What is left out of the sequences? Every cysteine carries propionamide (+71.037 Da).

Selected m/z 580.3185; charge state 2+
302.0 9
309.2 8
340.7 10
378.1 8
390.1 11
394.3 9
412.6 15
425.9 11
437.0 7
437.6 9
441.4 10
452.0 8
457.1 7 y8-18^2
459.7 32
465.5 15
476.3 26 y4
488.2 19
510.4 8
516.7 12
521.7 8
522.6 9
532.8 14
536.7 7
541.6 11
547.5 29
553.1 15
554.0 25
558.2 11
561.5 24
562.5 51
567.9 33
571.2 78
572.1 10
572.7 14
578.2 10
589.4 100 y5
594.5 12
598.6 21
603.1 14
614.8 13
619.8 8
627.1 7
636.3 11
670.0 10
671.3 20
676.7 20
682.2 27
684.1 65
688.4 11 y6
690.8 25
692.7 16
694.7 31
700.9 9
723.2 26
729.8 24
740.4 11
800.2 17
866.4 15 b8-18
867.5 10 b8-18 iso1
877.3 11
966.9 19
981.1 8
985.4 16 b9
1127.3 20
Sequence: DLENVLSLTR (confidence 99%)
Modified residues: none
Formula: C49H86N14O18
Share of listed intensity explained: 16%
Bond coverage: 4 of 9
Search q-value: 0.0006
From protein: FAD-dependent oxidoreductase (Defa_00990, A0ABQ0E4K8)
Taxon: Desulfovibrio falkowii
Observed mass: 1158.622 Da
Order not shown by the fragments: D1-N4, S7-T9

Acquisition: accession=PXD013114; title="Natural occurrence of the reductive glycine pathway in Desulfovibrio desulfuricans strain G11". The sample is from Desulfovibrio falkowii. Experimental condition: strain: G11 (DSM 7057); material: cells; medium: heterotrophic (acetate/H2/CO2/sulphate); time: late exponential phase. enzyme=trypsin. Instrument: LTQ Orbitrap, CID. Low-resolution MS/MS; allow 0.5 m/z on fragment masses.